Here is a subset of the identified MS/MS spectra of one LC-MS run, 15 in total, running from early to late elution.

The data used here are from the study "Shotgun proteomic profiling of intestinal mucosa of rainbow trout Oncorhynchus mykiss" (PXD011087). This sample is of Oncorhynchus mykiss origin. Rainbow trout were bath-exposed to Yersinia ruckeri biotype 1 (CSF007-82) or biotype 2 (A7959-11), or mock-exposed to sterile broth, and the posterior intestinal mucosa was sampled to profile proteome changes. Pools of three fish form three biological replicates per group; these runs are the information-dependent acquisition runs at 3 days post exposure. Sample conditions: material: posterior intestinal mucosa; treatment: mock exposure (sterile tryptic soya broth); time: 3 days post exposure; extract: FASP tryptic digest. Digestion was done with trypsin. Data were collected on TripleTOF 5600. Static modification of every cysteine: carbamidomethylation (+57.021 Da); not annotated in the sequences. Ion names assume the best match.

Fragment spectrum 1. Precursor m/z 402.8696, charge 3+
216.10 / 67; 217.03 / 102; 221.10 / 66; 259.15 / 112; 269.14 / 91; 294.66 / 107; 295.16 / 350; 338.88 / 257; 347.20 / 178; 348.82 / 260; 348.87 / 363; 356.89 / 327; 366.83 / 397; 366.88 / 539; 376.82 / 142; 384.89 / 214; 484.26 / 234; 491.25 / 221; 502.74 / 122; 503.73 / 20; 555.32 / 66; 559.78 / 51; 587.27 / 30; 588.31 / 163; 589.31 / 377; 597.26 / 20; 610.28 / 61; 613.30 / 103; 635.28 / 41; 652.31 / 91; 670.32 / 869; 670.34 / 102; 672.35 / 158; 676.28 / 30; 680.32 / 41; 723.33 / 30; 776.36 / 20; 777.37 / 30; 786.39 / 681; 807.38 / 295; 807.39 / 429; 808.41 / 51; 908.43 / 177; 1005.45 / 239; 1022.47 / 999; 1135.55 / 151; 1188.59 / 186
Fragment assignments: 347.20 y3 +TAR; 484.26 y4 +H; 613.30 y5 +E; 670.32 y6 +G; 807.39 y7 +H; 908.43 y8 +T; 1022.47 y9 +N; 1135.55 y10 +L; 269.14 b5²⁺; 723.33 b7 +GE; 652.31 y6-H2O; 1005.45 y9-NH3; 502.74 y9-H2O²⁺
Plausible peptides:
1) ALNTHGEHTAR, probability 99%
Elemental formula: C49H79N19O17
Theoretical neutral mass: 1205.5901 Da
Share of listed intensity explained: 38%
Measured neutral mass: 1205.587 Da

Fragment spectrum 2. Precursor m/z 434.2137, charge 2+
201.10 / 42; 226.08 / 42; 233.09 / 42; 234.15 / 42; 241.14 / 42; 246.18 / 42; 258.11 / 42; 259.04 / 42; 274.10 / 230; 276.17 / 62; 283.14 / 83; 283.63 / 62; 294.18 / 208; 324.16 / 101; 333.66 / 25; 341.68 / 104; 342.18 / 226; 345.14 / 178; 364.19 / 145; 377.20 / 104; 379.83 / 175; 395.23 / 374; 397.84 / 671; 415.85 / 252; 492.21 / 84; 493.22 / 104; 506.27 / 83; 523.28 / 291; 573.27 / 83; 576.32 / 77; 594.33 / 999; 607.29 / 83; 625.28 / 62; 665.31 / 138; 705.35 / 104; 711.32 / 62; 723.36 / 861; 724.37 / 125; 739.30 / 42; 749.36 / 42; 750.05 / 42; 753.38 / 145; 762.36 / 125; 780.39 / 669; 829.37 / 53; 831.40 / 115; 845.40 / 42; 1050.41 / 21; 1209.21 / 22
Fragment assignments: 294.18 y2 +FK; 395.23 y3 +T; 523.28 y4 +Q; 594.33 y5 +A; 723.36 y6 +E; 780.39 y7 +G; 274.10 b3 +SGE; 345.14 b4 +A; 276.17 y2-H2O; 576.32 y5-H2O; 705.35 y6-H2O; 762.36 y7-H2O
Plausible peptides:
1) SGEAQTFK, probability 99%
Elemental formula: C37H58N10O14
Theoretical neutral mass: 866.4134 Da
Share of listed intensity explained: 54%
Measured neutral mass: 866.413 Da

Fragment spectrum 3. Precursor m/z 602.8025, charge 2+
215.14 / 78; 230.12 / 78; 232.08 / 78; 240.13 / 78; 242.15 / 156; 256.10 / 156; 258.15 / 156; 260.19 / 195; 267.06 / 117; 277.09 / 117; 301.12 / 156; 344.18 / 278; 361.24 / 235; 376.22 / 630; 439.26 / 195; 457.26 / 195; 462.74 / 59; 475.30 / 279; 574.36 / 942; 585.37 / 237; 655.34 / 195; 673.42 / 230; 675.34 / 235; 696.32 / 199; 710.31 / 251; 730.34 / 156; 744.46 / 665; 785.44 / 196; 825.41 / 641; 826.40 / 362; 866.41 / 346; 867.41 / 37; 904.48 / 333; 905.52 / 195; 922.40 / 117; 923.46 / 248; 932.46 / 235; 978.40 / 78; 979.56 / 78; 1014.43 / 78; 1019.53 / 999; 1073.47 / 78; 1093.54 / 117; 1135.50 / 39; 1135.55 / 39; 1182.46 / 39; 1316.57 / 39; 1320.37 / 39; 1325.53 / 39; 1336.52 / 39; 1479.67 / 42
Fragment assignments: 376.22 y3 +TQK; 574.36 y5 +VV; 673.42 y6 +V; 744.46 y7 +A; 1019.53 y9 +DC; 301.12 b3 +GQD; 258.15 y2-NH3
Plausible peptides:
1) GQDCAVVVTQK, probability 99%
Elemental formula: C49H85N15O18S
Theoretical neutral mass: 1203.5918 Da
Share of listed intensity explained: 35%
Measured neutral mass: 1203.590 Da

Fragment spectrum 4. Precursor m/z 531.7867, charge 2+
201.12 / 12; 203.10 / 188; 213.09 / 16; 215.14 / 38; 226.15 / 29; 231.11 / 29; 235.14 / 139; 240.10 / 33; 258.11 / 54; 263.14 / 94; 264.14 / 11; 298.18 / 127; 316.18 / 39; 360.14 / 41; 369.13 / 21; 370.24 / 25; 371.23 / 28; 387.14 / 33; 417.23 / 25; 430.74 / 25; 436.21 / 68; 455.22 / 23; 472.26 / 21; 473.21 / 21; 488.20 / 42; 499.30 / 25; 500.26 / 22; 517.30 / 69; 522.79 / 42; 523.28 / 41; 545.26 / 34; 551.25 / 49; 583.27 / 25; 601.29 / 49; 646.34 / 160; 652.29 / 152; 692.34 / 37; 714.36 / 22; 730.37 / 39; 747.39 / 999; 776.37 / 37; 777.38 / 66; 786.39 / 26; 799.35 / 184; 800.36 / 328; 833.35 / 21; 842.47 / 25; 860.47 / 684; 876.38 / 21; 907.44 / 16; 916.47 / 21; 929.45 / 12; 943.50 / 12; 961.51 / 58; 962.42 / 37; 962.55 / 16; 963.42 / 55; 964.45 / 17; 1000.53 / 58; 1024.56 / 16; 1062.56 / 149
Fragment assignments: 517.30 y4; 646.34 y5 +E; 747.39 y6 +T; 860.47 y7 +I; 430.74 y7²⁺; 961.51 y8 +T; 203.10 b2 +TT; 316.18 b3 +I; 417.23 b4 +T; 916.47 b8; 371.23 y3-NH3; 500.26 y4-NH3; 730.37 y6-NH3; 842.47 y7-H2O; 943.50 y8-H2O; 472.26 y8-H2O²⁺; 298.18 b3-H2O; 522.79 precursor-H2O²⁺; 523.28 precursor-NH3²⁺; 360.14 internal-TEE; 488.20 internal-TEEQ
Plausible peptides:
1) TTITEEQLK, probability 99%
Elemental formula: C45H79N11O18
Theoretical neutral mass: 1061.5605 Da
Share of listed intensity explained: 56%
Measured neutral mass: 1061.559 Da
Probably mixed in: VYFTDSSSR/2 at m/z 531.25, with 436.21 y4; 652.29 y6; 799.35 y7; 962.42 y8

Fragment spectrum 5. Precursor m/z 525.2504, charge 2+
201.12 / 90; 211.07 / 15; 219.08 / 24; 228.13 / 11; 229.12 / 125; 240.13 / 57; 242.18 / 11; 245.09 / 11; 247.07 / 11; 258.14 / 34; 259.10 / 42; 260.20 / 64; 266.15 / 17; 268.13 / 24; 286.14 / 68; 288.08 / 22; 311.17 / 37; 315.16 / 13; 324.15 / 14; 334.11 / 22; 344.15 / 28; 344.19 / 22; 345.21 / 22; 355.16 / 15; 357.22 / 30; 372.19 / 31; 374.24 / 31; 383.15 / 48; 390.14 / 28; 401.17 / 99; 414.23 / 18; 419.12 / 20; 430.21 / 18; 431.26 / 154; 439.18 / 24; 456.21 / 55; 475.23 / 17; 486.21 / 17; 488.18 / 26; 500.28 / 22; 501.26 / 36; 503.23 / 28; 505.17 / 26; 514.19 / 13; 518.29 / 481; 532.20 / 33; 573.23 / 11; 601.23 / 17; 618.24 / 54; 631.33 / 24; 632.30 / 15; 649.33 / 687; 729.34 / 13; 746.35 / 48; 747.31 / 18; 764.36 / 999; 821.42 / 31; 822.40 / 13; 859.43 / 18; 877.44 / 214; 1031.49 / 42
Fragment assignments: 260.20 y2 +LK; 374.24 y3 +N; 431.26 y4 +G; 518.29 y5 +S; 649.33 y6 +M; 764.36 y7 +D; 877.44 y8 +L; 286.14 b3 +GDL; 401.17 b4 +D; 532.20 b5 +M; 242.18 y2-H2O; 357.22 y3-NH3; 414.23 y4-NH3; 500.28 y5-H2O; 501.26 y5-NH3; 631.33 y6-H2O; 632.30 y6-NH3; 746.35 y7-H2O; 859.43 y8-H2O; 430.21 y8-H2O²⁺; 268.13 b3-H2O; 383.15 b4-H2O; 514.19 b5-H2O; 601.23 b6-H2O; 258.14 a3; 201.12 internal-DL-CO; 219.08 internal-MS; 228.13 internal-NL; 229.12 internal-DL; 259.10 internal-SGN; 334.11 internal-DMS; 344.15 internal-DLD; 372.19 internal-SGNL; 390.14 internal-MSGN
Plausible peptides:
1) GDLDMSGNLK, probability 99%
Elemental formula: C42H72N12O17S
Theoretical neutral mass: 1048.4859 Da
Share of listed intensity explained: 85%
Measured neutral mass: 1048.486 Da

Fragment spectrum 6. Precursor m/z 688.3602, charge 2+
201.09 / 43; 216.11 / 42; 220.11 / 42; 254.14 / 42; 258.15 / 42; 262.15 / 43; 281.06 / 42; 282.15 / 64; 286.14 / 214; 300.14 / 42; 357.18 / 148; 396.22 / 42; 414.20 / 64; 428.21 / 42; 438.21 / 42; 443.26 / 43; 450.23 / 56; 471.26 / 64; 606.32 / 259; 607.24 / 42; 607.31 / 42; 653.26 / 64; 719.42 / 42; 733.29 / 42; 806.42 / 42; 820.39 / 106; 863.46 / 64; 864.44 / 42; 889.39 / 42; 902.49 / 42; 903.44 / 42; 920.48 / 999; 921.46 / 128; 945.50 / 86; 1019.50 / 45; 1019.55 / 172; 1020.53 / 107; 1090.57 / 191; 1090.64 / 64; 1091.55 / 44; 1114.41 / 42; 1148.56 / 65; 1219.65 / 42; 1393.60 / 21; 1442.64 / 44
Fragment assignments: 262.15 y2 +SR; 450.23 y4 +TS; 606.32 y6 +GV; 863.46 y9 +GSL; 920.48 y10 +G; 1019.55 y11 +V; 1090.57 y12 +A; 1219.65 y13 +E; 286.14 b3 +GVE; 357.18 b4 +A; 902.49 y10-H2O; 903.44 y10-NH3; 258.15 a3; 201.09 internal-EA
Plausible peptides:
1) GVEAVGGSLGVTSSR, probability 99%
Elemental formula: C56H98N18O22
Theoretical neutral mass: 1374.7103 Da
Share of listed intensity explained: 58%
Measured neutral mass: 1374.706 Da

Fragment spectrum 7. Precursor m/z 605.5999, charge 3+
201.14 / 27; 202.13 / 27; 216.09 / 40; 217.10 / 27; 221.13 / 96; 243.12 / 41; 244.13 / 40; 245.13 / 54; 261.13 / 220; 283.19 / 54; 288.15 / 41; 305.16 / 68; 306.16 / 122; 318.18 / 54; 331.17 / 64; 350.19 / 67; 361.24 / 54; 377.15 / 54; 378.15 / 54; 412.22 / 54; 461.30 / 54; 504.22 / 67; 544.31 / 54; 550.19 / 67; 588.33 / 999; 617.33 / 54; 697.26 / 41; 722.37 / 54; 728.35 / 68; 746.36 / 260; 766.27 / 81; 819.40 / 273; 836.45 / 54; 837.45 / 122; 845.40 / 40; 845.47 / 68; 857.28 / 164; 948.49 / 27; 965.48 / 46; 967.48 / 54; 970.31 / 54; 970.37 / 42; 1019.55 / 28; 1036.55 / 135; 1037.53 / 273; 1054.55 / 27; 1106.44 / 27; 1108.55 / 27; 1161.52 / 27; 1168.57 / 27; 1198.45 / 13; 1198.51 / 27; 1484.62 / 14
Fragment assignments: 318.18 y3 +NGK; 217.10 y4²⁺ +D; 617.33 y6 +LA; 746.36 y7 +E; 857.28 b7; 970.37 b8 +L; 1198.45 b10 +VE; 728.35 y7-H2O; 378.15 b3-H2O; 550.19 b5-H2O
Plausible peptides:
1) EEHGDECLVELADNGK, probability 90%
Elemental formula: C73H115N21O31S
Theoretical neutral mass: 1813.7789 Da
Share of listed intensity explained: 17%
Measured neutral mass: 1813.778 Da

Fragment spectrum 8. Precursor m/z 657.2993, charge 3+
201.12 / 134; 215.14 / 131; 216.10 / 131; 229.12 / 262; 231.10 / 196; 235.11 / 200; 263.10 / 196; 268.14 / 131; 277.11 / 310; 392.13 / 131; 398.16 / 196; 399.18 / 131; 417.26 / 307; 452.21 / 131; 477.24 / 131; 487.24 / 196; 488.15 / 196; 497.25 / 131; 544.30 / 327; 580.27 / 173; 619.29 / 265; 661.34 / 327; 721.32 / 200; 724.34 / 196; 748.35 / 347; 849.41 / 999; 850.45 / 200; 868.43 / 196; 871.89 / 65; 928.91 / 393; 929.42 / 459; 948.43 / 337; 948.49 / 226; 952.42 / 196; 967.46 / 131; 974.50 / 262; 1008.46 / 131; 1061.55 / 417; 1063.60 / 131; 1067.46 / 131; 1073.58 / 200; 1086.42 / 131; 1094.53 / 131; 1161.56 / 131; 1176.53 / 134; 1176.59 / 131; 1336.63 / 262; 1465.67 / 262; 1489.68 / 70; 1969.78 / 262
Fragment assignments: 417.26 y3 +NRK; 661.34 y5 +ED; 748.35 y6 +S; 849.41 y7 +T; 948.49 y8 +V; 1061.55 y9 +I; 1176.59 y10 +D; 1336.63 y11 +C; 1465.67 y12 +E; 928.91 y15²⁺ +DFE; 229.12 b2 +ID; 724.34 y12-H2O²⁺
Plausible peptides:
1) IDFEECDIVTSEDNRK, probability 99%
Elemental formula: C81H128N22O33S
Theoretical neutral mass: 1968.8735 Da
Share of listed intensity explained: 37%
Protein's organism: Oncorhynchus mykiss
Measured neutral mass: 1968.876 Da

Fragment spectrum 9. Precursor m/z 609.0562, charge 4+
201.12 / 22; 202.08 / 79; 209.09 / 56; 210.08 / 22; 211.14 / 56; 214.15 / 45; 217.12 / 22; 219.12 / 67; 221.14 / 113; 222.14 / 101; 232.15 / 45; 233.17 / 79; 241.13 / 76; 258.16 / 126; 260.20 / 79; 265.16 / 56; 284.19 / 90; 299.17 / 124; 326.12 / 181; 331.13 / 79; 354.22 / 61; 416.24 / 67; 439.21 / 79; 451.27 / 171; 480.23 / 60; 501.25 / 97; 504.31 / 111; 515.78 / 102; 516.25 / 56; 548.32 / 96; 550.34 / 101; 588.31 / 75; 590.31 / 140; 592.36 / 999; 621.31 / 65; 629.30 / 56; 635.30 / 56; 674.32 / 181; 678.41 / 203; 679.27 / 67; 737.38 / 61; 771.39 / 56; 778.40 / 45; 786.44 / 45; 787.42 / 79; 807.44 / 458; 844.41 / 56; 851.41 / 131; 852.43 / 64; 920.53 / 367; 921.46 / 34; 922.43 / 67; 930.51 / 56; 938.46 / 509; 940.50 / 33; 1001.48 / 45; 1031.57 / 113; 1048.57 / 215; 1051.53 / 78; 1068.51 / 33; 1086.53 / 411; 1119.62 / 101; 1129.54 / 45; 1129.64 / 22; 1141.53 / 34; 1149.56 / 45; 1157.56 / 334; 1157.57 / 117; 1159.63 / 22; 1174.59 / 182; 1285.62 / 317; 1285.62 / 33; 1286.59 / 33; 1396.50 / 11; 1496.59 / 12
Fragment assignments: 590.31 y5; 737.38 y6 +F; 851.41 y7 +N; 938.46 y8 +S; 1051.53 y9 +I; 674.32 b5; 844.41 b7 +LG; 1086.53 b10 +NAG; 1157.56 b11 +A; 1285.62 b12 +Q; 1068.51 b10-H2O; 258.16 a2
Plausible peptides:
1) WVNHHLGNAGAQPISNFSQDIK, probability 90%
Elemental formula: C108H161N33O32
Theoretical neutral mass: 2432.1985 Da
Share of listed intensity explained: 28%
Measured neutral mass: 2432.196 Da

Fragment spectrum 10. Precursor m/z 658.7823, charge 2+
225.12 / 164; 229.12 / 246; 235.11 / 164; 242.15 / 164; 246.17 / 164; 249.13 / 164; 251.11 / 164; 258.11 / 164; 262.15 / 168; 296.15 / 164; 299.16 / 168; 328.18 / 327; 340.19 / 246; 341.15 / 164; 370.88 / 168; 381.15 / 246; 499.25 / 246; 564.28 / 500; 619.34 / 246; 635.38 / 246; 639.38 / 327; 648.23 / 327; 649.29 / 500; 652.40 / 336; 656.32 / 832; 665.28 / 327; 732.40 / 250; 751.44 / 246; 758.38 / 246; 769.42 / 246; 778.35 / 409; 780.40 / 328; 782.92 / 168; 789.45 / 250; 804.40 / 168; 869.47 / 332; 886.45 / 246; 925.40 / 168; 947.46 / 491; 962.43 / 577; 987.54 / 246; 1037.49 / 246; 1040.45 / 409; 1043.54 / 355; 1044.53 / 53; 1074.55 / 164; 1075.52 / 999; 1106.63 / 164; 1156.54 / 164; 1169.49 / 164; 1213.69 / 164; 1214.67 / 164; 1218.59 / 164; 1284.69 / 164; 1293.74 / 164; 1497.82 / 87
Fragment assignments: 262.15 y2 +SR; 778.35 y6; 1040.45 y8 +DF; 1169.49 y9 +E; 648.23 y5-NH3; 249.13 a2
Plausible peptides:
1) FEDFLNCESR, probability 90%
Elemental formula: C56H81N15O20S
Theoretical neutral mass: 1315.5503 Da
Share of listed intensity explained: 11%
Measured neutral mass: 1315.550 Da

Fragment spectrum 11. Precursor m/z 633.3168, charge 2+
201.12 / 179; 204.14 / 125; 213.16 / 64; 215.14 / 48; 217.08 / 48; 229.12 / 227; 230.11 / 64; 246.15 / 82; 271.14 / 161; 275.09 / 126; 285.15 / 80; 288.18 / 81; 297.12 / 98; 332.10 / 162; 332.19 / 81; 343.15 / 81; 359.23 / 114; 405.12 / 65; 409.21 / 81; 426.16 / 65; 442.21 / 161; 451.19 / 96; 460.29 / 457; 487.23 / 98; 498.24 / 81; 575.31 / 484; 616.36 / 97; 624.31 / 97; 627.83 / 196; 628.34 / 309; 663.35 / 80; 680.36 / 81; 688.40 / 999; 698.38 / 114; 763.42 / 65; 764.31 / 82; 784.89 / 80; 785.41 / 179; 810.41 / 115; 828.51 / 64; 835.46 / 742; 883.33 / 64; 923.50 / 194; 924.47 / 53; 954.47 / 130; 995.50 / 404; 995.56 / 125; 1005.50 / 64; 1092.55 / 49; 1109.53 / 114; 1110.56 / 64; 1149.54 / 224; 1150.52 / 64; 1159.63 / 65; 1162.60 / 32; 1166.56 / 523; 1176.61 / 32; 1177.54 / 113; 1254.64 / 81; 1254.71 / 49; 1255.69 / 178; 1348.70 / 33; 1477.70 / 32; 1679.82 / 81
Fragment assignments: 246.15 y2 +AR; 460.29 y4 +TL; 575.31 y5 +D; 688.40 y6 +L; 835.46 y7 +F; 995.50 y8 +C; 1109.53 y9 +N; 1166.56 y10 +G; 271.14 b3 +VGN; 1149.54 y10-NH3; 624.31 precursor-H2O²⁺; 332.10 internal-GNC
Plausible peptides:
1) VGNCFLDTLAR, probability 99%
Elemental formula: C54H88N16O17S
Theoretical neutral mass: 1264.6234 Da
Share of listed intensity explained: 47%
Measured neutral mass: 1264.619 Da

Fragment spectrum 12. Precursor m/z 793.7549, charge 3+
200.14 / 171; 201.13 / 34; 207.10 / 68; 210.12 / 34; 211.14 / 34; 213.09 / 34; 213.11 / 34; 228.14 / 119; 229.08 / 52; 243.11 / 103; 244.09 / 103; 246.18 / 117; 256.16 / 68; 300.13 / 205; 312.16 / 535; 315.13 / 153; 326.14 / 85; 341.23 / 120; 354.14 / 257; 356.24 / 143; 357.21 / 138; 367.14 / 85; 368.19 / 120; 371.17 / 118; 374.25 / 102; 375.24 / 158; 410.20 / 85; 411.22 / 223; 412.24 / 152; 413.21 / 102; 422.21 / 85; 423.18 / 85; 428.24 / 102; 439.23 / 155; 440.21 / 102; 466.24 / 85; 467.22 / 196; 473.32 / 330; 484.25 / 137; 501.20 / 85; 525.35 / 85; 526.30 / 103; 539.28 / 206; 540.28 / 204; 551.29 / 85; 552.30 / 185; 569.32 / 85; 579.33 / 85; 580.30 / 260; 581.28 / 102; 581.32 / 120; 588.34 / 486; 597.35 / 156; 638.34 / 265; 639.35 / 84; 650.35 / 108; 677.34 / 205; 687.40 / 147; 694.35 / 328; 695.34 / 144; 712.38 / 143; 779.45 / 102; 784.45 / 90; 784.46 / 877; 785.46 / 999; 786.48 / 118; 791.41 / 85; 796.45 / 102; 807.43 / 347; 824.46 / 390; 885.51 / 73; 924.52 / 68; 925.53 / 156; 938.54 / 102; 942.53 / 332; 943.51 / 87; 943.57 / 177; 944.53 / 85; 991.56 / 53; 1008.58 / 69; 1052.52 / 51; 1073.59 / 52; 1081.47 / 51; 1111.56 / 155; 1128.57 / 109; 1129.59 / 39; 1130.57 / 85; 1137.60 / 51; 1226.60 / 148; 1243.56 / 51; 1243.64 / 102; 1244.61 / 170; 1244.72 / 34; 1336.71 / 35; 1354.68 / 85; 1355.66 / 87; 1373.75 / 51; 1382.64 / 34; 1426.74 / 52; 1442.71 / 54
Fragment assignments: 246.18 y2 +VK; 374.25 y3 +Q; 473.32 y4 +V; 588.34 y5 +D; 687.40 y6 +V; 784.46 y7 +P; 885.51 y8 +T; 942.53 y9 +G; 1128.57 y11 +GE; 1243.64 y12 +D; 1442.71 y14 +AQ; 228.14 b3 +LGG; 413.21 b5 +NA; 484.25 b6 +A; 597.35 b7 +L; 824.46 b9 +NI; 1008.58 b11 +LA; 357.21 y3-NH3; 924.52 y9-H2O; 1111.56 y11-NH3; 1226.60 y12-NH3; 1354.68 y13-NH3; 677.34 y13-H2O²⁺; 210.12 b3-H2O; 466.24 b6-H2O; 467.22 b6-NH3; 579.33 b7-H2O; 580.30 b7-NH3; 694.35 b8-NH3; 807.43 b9-NH3; 991.56 b11-NH3; 200.14 a3; 244.09 internal-QD; 300.13 internal-GGNA; 312.16 internal-PVD; 411.22 internal-PVDV; 539.28 internal-PVDVQ
Plausible peptides:
1) LGGNAALNILAQDGEGTPVDVQVK, probability 99%
Elemental formula: C102H171N29O36
Theoretical neutral mass: 2378.2442 Da
Share of listed intensity explained: 51%
Protein's organism: Oncorhynchus mykiss
Measured neutral mass: 2378.243 Da

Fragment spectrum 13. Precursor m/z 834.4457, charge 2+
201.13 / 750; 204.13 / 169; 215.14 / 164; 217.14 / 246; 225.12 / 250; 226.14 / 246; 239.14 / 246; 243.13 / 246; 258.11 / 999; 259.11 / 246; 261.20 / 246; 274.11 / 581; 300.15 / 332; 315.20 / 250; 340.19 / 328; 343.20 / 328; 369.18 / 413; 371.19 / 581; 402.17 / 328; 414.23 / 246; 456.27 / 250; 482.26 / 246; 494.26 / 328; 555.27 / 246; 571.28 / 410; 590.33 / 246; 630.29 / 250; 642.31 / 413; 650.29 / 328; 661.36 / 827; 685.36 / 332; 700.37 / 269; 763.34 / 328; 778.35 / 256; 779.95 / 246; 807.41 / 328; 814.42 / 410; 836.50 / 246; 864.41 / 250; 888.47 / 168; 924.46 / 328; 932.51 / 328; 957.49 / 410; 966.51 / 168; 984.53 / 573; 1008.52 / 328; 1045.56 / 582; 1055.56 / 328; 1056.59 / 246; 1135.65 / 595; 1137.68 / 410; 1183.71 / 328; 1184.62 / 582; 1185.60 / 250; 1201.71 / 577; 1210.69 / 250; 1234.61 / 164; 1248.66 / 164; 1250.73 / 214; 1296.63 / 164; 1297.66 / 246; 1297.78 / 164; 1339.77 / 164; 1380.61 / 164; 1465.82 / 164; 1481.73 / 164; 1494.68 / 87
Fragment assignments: 315.20 y3 +APK; 814.42 y8; 984.53 y10 +AV; 1055.56 y11 +A; 1184.62 y12 +E; 258.11 b3 +ADA; 371.19 b4 +L; 966.51 y10-H2O
Plausible peptides:
1) ADALIEAAVEAEAVAPK, probability 90%
Elemental formula: C73H122N18O26
Theoretical neutral mass: 1666.8778 Da
Share of listed intensity explained: 18%
Measured neutral mass: 1666.877 Da

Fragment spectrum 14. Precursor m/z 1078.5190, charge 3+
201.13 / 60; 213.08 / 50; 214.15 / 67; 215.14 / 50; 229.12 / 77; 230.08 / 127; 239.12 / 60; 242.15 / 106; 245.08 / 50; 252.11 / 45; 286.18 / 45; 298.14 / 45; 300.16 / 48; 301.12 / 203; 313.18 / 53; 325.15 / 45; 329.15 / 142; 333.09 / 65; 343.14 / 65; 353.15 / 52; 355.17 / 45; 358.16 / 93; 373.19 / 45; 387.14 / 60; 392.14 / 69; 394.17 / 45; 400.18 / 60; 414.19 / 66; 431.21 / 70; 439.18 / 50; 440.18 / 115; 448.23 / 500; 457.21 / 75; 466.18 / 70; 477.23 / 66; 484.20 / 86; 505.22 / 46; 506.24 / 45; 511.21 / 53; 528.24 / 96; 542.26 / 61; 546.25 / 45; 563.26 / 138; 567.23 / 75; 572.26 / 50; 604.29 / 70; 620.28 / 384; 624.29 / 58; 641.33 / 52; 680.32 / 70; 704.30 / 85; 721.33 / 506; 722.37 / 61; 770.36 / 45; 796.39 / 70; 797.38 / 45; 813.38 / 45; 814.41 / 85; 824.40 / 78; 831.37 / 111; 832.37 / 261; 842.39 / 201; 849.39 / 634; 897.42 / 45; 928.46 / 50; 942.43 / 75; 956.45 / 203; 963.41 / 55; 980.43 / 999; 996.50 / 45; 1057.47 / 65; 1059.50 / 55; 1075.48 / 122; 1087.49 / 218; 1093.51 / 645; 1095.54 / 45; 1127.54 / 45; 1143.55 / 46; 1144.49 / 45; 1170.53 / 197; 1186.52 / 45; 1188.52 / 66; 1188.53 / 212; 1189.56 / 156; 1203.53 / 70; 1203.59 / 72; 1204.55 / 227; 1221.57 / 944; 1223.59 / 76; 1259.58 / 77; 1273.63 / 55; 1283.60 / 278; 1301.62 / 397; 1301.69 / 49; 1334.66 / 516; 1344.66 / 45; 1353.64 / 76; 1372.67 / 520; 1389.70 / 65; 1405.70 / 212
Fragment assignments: 448.23 y3 +CIR; 563.26 y4 +D; 620.28 y5 +G; 721.33 y6 +T; 849.39 y7 +Q; 980.43 y8 +M; 1093.51 y9 +L; 1221.57 y10 +Q; 1334.66 y11 +I; 1405.70 y12 +A; 229.12 b2 +LD; 358.16 b3 +E; 604.29 b5 +FV; 956.45 b8 +THN; 1087.49 b9 +M; 1188.53 b10 +T; 1301.62 b11 +L; 1372.67 b12 +A; 431.21 y3-NH3; 704.30 y6-NH3; 832.37 y7-NH3; 963.41 y8-NH3; 1204.55 y10-NH3; 824.40 b7-H2O; 1170.53 b10-H2O; 1283.60 b11-H2O; 928.46 a8; 1273.63 a11; 1344.66 a12; 215.14 internal-TL; 230.08 internal-ND; 245.08 internal-DE; 252.11 internal-HN; 286.18 internal-TLA; 301.12 internal-NDA; 313.18 internal-LAQ; 329.15 internal-VND; 333.09 internal-GDC; 373.19 internal-QLM; 392.14 internal-DEF; 400.18 internal-VNDA; 457.21 internal-QVND; 477.23 internal-EFVT; 484.20 internal-THNM
Plausible peptides:
1) LDEFVTHNMTLAQVNDAIQLMQTGDCIR, probability 99%
Elemental formula: C136H221N39O46S3
Theoretical neutral mass: 3232.5315 Da
Share of listed intensity explained: 73%
Protein's organism: Oncorhynchus mykiss
Measured neutral mass: 3232.535 Da

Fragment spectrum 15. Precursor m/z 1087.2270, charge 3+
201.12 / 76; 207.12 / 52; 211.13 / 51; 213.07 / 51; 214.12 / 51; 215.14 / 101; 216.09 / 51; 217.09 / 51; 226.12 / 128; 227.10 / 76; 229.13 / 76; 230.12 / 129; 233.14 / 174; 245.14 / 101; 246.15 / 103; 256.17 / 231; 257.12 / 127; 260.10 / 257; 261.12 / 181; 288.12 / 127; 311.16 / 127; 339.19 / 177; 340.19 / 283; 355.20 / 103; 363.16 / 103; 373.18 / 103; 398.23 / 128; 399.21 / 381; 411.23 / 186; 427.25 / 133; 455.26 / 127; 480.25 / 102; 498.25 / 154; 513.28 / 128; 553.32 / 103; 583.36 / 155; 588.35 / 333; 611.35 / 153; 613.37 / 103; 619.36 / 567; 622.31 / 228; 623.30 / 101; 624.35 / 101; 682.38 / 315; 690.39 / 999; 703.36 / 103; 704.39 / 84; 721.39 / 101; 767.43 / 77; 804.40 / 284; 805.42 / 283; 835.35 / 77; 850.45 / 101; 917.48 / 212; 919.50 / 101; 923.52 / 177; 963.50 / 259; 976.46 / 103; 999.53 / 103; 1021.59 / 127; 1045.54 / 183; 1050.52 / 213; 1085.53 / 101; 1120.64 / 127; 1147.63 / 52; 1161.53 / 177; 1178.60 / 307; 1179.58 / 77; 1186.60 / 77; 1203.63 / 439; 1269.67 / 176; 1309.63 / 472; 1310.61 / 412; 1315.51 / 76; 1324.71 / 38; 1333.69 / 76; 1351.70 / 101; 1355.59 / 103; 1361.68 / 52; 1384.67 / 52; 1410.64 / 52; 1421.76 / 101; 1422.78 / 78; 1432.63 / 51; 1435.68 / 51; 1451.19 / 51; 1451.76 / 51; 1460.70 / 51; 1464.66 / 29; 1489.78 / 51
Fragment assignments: 246.15 y2 +AR; 619.36 y5 +PYI; 690.39 y6 +A; 805.42 y7 +D; 963.50 y9 +SA; 1050.52 y10 +S; 1178.60 y11 +Q; 1309.63 y12 +M; 256.17 b3 +AAL; 398.23 b5 +AA; 455.26 b6 +G; 611.35 b8 +GV; 682.38 b9 +A; 1120.64 b13; 229.13 y2-NH3; 1161.53 y11-NH3; 583.36 a8; 214.12 internal-GGV; 257.12 internal-AAGG; 340.19 internal-PEL
Plausible peptides:
1) AALAAGGVAPELVNSVIFGNVMQSSADAPYIAR, probability 90%
Elemental formula: C144H231N39O45S
Theoretical neutral mass: 3258.6707 Da
Share of listed intensity explained: 38%
Measured neutral mass: 3258.659 Da